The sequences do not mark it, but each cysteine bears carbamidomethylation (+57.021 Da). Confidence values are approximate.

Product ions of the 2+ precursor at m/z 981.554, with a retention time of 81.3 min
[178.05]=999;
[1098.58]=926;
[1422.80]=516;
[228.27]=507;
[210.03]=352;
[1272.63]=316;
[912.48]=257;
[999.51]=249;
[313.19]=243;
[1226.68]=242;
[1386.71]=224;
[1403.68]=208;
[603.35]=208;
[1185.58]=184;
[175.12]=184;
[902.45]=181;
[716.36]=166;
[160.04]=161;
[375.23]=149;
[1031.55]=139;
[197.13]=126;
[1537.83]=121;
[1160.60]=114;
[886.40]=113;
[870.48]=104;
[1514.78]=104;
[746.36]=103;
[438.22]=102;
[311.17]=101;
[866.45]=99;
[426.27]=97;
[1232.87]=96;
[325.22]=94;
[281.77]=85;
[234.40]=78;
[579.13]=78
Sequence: ALQLNPVKPVPSDIDISR, 0.99
Modifications: none; Molecular formula: C87H148N24O27; Monoisotopic mass: 1961.0946 Da; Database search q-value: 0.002; Order not shown by the fragments: A1-Q3, P6-V7, P9-V10, P11-D13, I14-D15, I16-S17
Interpreted peaks: y1 175.12, y3 375.23, y5 603.35, y8 902.45, y10 1098.58, y11 1226.68, y13 1422.80, b3 313.19, b4 426.27, internal-PVK 325.22

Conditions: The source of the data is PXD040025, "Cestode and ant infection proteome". The specimen is from Temnothorax nylanderi. The peptides come from proteins digested with trypsin. Tandem mass spectra were obtained on Q Exactive HF by means of HCD fragmentation.